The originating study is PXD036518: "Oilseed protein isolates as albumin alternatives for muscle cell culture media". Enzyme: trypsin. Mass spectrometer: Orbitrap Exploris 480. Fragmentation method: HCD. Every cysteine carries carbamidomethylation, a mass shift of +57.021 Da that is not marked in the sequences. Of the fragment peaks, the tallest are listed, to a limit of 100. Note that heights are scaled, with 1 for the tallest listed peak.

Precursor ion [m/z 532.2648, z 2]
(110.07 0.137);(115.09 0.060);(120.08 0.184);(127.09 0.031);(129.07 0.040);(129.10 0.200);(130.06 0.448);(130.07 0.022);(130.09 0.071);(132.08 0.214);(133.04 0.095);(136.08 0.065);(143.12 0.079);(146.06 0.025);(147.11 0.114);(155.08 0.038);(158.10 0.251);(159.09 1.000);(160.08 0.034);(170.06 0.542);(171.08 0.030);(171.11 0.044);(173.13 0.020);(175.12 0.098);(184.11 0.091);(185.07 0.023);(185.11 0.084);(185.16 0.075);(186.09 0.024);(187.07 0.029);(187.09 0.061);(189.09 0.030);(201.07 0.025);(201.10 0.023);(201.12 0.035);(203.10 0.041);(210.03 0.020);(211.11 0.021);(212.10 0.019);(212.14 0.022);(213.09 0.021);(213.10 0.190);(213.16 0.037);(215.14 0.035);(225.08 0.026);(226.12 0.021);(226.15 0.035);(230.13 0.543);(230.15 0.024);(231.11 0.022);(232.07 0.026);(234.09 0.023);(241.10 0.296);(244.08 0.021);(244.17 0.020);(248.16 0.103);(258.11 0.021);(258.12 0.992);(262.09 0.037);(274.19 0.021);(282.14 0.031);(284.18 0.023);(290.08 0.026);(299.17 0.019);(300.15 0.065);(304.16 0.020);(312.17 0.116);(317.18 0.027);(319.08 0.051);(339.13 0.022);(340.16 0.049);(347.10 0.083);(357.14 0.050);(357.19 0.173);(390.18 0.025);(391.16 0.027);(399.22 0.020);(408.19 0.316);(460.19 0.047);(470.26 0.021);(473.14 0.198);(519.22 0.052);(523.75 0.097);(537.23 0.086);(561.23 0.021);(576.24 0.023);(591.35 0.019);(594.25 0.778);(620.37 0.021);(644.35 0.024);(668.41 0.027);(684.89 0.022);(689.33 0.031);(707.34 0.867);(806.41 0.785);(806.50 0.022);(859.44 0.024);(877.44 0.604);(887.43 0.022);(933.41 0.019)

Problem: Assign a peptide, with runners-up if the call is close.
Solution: WAVLGECTK
Confidence in the match: 0.99

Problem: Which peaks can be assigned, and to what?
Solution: 147.11 = y_1, 248.16 = y_2, 408.19 = y_3, 537.23 = y_4, 594.25 = y_5, 707.34 = y_6, 806.41 = y_7, 877.44 = y_8, 258.12 = b_2, 357.19 = b_3, 129.10 = y_1-H2O, 130.09 = y_1-NH3, 230.15 = y_2-H2O, 390.18 = y_3-H2O, 391.16 = y_3-NH3, 519.22 = y_4-H2O, 576.24 = y_5-H2O, 689.33 = y_6-H2O, 859.44 = y_8-H2O, 230.13 = a_2, 523.75 = prec-NH3++, 143.12 = internal AV-CO, 171.11 = internal AV, 185.16 = internal VL-CO, 187.07 = internal GE, 213.16 = internal VL, 234.09 = internal CT-CO, 244.08 = internal CT-H2O, 262.09 = internal CT, 282.14 = internal LGE-H2O, 290.08 = internal EC, 300.15 = internal LGE, 347.10 = internal GEC, 399.22 = internal VLGE, 460.19 = internal LGEC, 133.04 = immonium C(cam), 159.09 = immonium W